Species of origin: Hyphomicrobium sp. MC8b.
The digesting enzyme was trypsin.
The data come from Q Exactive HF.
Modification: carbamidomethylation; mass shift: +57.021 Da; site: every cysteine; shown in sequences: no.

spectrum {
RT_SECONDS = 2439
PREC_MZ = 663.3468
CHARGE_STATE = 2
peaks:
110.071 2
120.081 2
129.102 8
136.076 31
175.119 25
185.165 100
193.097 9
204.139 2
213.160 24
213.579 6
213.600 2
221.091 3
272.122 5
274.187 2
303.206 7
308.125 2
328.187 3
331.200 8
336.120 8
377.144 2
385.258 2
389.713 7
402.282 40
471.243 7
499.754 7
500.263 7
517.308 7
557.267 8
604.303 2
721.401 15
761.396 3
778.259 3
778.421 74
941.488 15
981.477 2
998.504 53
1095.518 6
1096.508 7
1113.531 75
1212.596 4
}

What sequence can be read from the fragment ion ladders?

Since the precursor at m/z 663.3468 has charge 2+, its neutral mass is 1324.679 Da.

y series (read from the C-terminus; start 19.018, water plus a proton):
y1 175.119: +156.101 = R
y2 274.187: +99.068 = V
y3 402.282: +128.095 = K
y4 517.308: +115.026 = D
y6 721.401: +204.093 = possibly F + G (order not shown)
y7 778.421: +57.020 = G
y8 941.488: +163.067 = Y
y9 998.504: +57.016 = G
y10 1113.531: +115.027 = D
y11 1212.596: +99.065 = V
How far from the last y ion to MH+? 113.09 = L/I

Reading the b ions from the N-terminus, with a proton (1.007) as the start:
b2 213.160: +212.153 = possibly L/I + V (order not shown)
b3 328.187: +115.027 = D

Sequence with mass gaps: LVDGYG(204.093 Da)DKVR. Read L as L or I.

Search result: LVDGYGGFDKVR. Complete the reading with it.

204.093: GF, 204.090 by calculation
Whole peptide: calculated 1324.678 Da, measured 1324.679.

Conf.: 99%
Assigned peaks: 120.081 (imm(F)), 136.076 (imm(Y)), 175.119 (y1), 185.165 (a2), 193.097 (int(GY-CO)), 213.160 (b2), 221.091 (int(GY)), 272.122 (int(VDG)), 274.187 (y2), 328.187 (b3), 336.120 (int(DGY)), 377.144 (int(GGFD)), 385.258 (y3-NH3), 389.713 (y7(2+)), 402.282 (y3), 471.243 (y8(2+)), 499.754 (y9(2+)), 517.308 (y4), 557.267 (y10(2+)), 721.401 (y6), 761.396 (y7-NH3), 778.421 (y7), 941.488 (y8), 981.477 (y9-NH3), 998.504 (y9), 1095.518 (y10-H2O), 1096.508 (y10-NH3), 1113.531 (y10), 1212.596 (y11)